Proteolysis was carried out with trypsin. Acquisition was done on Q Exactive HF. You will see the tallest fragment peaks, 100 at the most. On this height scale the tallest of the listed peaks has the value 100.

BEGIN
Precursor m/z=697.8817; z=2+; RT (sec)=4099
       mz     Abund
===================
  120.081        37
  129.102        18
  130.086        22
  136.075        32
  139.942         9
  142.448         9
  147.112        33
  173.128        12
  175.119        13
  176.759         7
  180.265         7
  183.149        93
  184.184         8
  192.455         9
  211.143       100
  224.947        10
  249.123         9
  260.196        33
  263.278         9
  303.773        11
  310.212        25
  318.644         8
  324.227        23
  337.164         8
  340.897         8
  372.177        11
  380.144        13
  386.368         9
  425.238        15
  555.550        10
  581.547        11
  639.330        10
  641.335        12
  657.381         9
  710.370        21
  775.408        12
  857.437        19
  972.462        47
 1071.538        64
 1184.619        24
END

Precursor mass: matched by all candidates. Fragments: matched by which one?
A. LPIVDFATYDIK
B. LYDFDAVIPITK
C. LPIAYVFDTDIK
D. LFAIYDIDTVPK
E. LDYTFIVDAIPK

LPIVDFATYDIK, listed as A. b and y ions that find a matching peak: 11 for A, 2 for B, 7 for C, 2 for D and 2 for E.

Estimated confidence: 99%
Interpreted peaks:
| m/z | ion |
|---|---|
| 147.112 | y1 |
| 260.196 | y2 |
| 639.330 | y5 |
| 710.370 | y6 |
| 857.437 | y7 |
| 972.462 | y8 |
| 1071.538 | y9 |
| 1184.619 | y10 |
| 641.335 | y11++ |
| 211.143 | b2 |
| 324.227 | b3 |
| 129.102 | y1-H2O |
| 130.086 | y1-NH3 |
| 183.149 | a2 |
| 310.212 | internal-PIV |
| 380.144 | internal-TYD |
| 425.238 | internal-PIVD |
| 120.081 | immonium F |
| 136.075 | immonium Y |